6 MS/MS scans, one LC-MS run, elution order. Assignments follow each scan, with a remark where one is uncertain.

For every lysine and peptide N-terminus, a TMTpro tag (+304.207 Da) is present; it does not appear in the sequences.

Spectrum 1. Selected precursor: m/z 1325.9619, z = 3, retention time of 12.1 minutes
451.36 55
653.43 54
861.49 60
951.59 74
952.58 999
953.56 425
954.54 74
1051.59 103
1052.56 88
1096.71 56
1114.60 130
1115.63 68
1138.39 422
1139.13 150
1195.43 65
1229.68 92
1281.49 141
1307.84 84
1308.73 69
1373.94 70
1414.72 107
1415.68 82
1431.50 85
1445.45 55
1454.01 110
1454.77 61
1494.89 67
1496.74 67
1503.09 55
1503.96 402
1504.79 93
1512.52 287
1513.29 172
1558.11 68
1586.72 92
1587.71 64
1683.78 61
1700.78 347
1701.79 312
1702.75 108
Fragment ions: 451.36 -> y1 +K, 653.43 -> y3 +SD, 952.58 -> y6 +PSD, 1051.59 -> y7 +V, 1496.74 -> y12, 1138.39 -> y20^2, 1195.43 -> y21^2 +N, 1281.49 -> y23^2 +GD, 1373.94 -> y25^2 +GQ, 1431.50 -> y26^2 +D, 861.49 -> b5, 1114.60 -> b8 +GPV, 1229.68 -> b9 +D, 1414.72 -> b11 +GQ, 1586.72 -> b13 +GD, 1700.78 -> b14 +N, 1512.52 -> b28^2, 1096.71 -> b8-H2O, 1683.78 -> b14-NH3, 1454.01 -> b27-H2O^2, 1503.09 -> b28-H2O^2, 953.56 -> y6 13C, 1115.63 -> b8 13C, 1415.68 -> b11 13C, 1587.71 -> b13 13C, 1701.79 -> b14 13C
Peptide candidates:
1) NAEQNGPVDGQGDNPGPQAAEQGTDTAVPSDSDK selected as M+1 | very low, 25%
2) NAEQNGPVDGQGDNPGPQAAEQ(+0.98)GTDTAVPSDSDK | very low, 20%
3) NAEQNGPVDGQGDN(+0.98)PGPQAAEQGTDTAVPSDSDK | very low, 20%
4) NAEQNGPVDGQGDNPGPQ(+0.98)AAEQGTDTAVPSDSDK | very low, 20%

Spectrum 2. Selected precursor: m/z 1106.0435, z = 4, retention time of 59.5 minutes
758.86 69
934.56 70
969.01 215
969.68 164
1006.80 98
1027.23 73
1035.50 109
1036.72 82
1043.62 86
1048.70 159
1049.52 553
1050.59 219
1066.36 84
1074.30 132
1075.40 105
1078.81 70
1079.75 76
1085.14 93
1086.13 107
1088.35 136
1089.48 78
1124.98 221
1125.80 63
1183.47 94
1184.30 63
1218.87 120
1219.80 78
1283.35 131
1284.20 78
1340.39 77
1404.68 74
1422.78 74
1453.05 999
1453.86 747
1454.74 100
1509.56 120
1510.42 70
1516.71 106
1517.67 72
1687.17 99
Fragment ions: 1086.13 -> y19^2, 1183.47 -> y21^2 +HG, 1404.68 -> y25^2, 1453.05 -> y26^2 +P, 969.01 -> y26^3, 1509.56 -> y27^2 +L, 1006.80 -> y27^3, 934.56 -> b6, 1049.52 -> b7 +D, 1516.71 -> b11, 758.86 -> b11^2, 1085.14 -> b27^3, 1218.87 -> y22^2 or b20^2, 1283.35 -> y23^2 or b21^2, 1050.59 -> b7 13C, 1517.67 -> b11 13C
Peptide candidates:
1) EAATQEDPEQLPELEAHGVSESEGEERPVAEEEILLR selected as M+1 | moderate, 75%
2) EAATQEDPEQ(+0.98)LPELEAHGVSESEGEERPVAEEEILLR | very low, 10%
Organism: Homo sapiens

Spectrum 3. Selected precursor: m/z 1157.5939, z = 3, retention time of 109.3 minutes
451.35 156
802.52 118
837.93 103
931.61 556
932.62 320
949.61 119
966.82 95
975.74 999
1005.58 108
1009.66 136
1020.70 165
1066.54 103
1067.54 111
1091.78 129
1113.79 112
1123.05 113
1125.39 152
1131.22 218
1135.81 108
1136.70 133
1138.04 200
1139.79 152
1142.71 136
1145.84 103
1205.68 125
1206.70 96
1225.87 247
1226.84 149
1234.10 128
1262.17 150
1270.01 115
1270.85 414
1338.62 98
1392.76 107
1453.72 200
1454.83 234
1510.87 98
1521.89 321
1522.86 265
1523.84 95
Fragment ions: 451.35 -> y1 +K, 949.61 -> y5, 1020.70 -> y6 +A, 1091.78 -> y7 +A, 1206.70 -> y8 +N(+0.98), 1392.76 -> y10 +DA, 1009.66 -> y16^2, 1270.85 -> y20^2, 802.52 -> b5, 931.61 -> b6 +E, 1338.62 -> b9 +PM(+15.99)Y, 1453.72 -> b10 +D, 975.74 -> b15^2, 1510.87 -> b25^2, 1139.79 -> y18-H2O^2, 932.62 -> b6 13C
Peptide candidates:
1) ALEALEPM(+15.99)YDPDTLAQDAN(+0.98)AAQQELK | low, 50%
2) ALEALEPM(+15.99)YDPDTLAQDANAAQQELK selected as M+1 | very low, 30%
3) ALEALEPM(+15.99)YDPDTLAQ(+0.98)DANAAQQELK | very low, 5%
Organism: Homo sapiens

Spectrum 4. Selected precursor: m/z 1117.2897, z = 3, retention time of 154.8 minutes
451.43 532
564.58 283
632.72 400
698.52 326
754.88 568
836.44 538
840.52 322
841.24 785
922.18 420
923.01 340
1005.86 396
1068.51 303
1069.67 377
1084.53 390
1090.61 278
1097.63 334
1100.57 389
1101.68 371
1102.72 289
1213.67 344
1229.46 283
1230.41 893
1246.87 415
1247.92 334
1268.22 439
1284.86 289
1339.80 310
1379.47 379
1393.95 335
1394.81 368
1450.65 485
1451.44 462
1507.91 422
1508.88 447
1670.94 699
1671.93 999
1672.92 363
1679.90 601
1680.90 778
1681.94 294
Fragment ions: 451.43 -> y1 +K, 564.58 -> y2 +L, 1100.57 -> y6, 1213.67 -> y7 +L, 1284.86 -> y8 +A, 1679.90 -> y12, 840.52 -> y12^2, 922.18 -> y13^2 +Y, 1394.81 -> b10, 1507.91 -> b11 +L, 1670.94 -> b12 +Y, 836.44 -> b12^2, 1393.95 -> b22^2, 1680.90 -> y12 13C
Peptide candidates:
1) QVEH(+15.99)PLLSGLLYPGLQALDEEYLK | very low, 30%

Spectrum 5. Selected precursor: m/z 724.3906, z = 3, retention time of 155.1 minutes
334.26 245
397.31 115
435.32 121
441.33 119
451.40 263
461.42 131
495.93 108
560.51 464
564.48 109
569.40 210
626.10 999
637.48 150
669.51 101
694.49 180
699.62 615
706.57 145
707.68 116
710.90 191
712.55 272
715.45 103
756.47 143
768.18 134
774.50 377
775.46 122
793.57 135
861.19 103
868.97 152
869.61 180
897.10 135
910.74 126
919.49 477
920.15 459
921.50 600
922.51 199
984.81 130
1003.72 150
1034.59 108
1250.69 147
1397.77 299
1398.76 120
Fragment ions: 334.26 -> y3 +PAF, 435.32 -> y4 +T, 774.50 -> y7 +PLE, 921.50 -> y8 +F, 1034.59 -> y9 +I, 1250.69 -> y11 +SE, 694.49 -> b3 +ELF, 793.57 -> b4 +V, 397.31 -> b4^2, 569.40 -> b7^2 +QSE, 626.10 -> b8^2 +I, 1397.77 -> b9 +F, 699.62 -> b9^2, 868.97 -> b12^2 +PLE, 919.49 -> b13^2 +T, 1003.72 -> b15^2 +PA, 756.47 -> y7-H2O, 910.74 -> b13-H2O^2, 461.42 -> b5^2 or y8^2, 775.46 -> y7 13C, 922.51 -> y8 13C, 1398.76 -> b9 13C
Peptide candidates:
1) ELFVQSEIFPLETPAF | very high, 99%
Modified residues: only the fixed ones | Theoretical neutral mass: 2170.1523 Da | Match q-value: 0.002 | Organism: Homo sapiens

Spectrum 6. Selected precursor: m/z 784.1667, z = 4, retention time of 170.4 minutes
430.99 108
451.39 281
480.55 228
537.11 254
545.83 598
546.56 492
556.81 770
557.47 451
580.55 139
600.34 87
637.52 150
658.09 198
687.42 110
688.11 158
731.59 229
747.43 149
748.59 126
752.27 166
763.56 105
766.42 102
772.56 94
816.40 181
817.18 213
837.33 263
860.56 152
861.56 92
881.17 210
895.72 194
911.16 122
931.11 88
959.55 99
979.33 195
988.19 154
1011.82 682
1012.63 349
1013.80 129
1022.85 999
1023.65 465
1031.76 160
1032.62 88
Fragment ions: none made
Peptide candidates: unknown

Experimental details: Species: Homo sapiens. HEK293T cells were subjected to Torin1 treatment or withdrawal of single amino acids, and newly synthesized proteins were labelled with azidohomoalanine, enriched on streptavidin and quantified by TMTpro 16plex. Sample details: strain: HEK293T; material: cultured cells; extract: AHA-labelled newly synthesized proteins, streptavidin enrichment. The proteins were cleaved with trypsin. Instrument: Orbitrap Fusion Lumos; fragmentation: CID. Fragment tolerance: 0.5 m/z.